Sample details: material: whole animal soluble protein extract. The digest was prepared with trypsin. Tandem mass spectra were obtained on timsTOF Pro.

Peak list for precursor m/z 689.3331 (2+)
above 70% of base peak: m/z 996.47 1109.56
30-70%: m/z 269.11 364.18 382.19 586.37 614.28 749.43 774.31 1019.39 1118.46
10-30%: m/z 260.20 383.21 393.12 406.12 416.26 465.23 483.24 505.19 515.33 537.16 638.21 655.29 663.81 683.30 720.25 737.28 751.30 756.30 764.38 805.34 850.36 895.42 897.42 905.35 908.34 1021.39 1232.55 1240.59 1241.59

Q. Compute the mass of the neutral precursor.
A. Evaluating 2 × (m/z − 1.00728) gives 1376.652 Da.

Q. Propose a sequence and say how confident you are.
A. HMITMC(cam)MNVIK, confident

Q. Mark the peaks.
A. 260.20 y2; 269.11 b2; 364.18 b3-18; 382.19 b3; 406.12 int C(cam)MN; 465.23 b4-18; 483.24 b4; 505.19 int C(cam)MNV; 537.16 int MC(cam)MN; 614.28 b5; 756.30 b6-18; 764.38 y6; 774.31 b6; 895.42 y7; 905.35 b7; 996.47 y8; 1019.39 b8; 1109.56 y9; 1118.46 b9; 1240.59 y10; 1241.59 y10+i